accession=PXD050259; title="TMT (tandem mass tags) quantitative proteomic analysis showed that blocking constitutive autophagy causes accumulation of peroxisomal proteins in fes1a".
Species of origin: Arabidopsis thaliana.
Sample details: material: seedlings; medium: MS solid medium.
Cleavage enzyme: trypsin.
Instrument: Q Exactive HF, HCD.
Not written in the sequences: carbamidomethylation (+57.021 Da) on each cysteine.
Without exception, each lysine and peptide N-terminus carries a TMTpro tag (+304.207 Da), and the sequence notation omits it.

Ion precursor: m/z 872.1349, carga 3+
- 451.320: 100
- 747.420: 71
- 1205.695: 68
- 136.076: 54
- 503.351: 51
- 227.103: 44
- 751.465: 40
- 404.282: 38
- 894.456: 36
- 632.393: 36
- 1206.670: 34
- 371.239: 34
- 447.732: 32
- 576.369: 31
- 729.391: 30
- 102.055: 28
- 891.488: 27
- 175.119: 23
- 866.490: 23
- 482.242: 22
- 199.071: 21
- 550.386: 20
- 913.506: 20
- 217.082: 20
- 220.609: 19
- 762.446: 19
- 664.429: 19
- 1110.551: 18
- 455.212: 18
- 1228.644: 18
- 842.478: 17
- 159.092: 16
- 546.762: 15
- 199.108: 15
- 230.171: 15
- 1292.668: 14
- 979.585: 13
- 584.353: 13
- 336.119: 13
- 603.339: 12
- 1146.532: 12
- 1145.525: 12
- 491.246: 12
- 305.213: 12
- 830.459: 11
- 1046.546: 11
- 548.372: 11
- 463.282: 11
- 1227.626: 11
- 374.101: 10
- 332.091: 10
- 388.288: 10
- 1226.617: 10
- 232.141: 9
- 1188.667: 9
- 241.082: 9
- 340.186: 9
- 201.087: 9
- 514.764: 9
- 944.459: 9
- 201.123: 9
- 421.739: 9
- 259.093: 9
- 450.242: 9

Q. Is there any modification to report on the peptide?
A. Yes, the peptide has oxidation on M5.

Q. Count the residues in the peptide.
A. The peptide has 18 residues.

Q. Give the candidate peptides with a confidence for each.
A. VVEDM(ox)SELSVPELDSNVK
Confidence in the match: confident
Also possible: n/a

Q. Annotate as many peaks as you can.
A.
451.32  y1
747.42  b4
503.35  b2
751.47  y4
404.28  b1
894.46  b5
632.39  b3
102.06  immonium E
866.49  y5
550.39  y2
664.43  y3
455.21  internal PELD
603.34  y8^2
305.21  whole tag
830.46  b5-64
340.19  internal PEL
Another precursor seems to contribute: TGIWEYGDIQSDDEDNVPVR (3+, m/z 871.42): y1 175.12, y3 371.24, b2 463.28, b3 576.37, y5 584.35, b4 762.45, b5 891.49